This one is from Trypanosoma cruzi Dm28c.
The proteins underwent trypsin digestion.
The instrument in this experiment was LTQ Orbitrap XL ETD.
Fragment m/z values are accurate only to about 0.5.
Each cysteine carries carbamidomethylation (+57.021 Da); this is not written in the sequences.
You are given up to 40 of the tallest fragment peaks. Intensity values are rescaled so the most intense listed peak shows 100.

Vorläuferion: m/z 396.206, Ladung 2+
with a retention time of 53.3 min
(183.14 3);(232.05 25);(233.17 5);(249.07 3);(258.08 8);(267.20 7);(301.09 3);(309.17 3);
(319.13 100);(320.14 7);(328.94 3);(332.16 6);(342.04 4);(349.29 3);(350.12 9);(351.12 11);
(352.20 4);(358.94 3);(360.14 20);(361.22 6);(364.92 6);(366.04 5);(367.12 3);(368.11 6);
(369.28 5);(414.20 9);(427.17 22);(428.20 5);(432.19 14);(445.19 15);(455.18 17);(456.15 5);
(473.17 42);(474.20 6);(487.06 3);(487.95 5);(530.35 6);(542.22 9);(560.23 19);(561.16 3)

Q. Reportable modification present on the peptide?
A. Yes, it is modified: cyclisation to pyroglutamate on the N-terminus.

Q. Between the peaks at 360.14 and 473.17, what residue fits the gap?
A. The two peaks differ by 113.03; this matches leucine or isoleucine (L/I), residue mass 113.08.

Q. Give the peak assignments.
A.
| m/z | ion |
|---|---|
| 232.05 | y2 +GR |
| 319.13 | y3 +S |
| 432.19 | y4 +L |
| 360.14 | b3 +[-17.0265]-QFT |
| 473.17 | b4 +L |
| 560.23 | b5 +S |
| 301.09 | y3-H2O |
| 414.20 | y4-H2O |
| 258.08 | y5-H2O 2+ |
| 342.04 | b3-H2O |
| 455.18 | b4-H2O |
| 542.22 | b5-H2O |
| 332.16 | a3 |
| 445.19 | a4 |
| 361.22 | b3 iso1 |
| 474.20 | b4 iso1 |
| 561.16 | b5 iso1 |

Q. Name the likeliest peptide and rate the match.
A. [-17.0265]-QFTLSGR (prob. 95%)

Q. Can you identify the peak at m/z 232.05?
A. Identity of m/z 232.05: y2 - the last 2 residues (GR), charge 1+.

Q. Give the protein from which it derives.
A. pyruvate, phosphate dikinase (TCDM_00696, V5BBD4), residues 508 to 514.

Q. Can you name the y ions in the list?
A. y2, y3 and y4.

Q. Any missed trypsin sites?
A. It has none.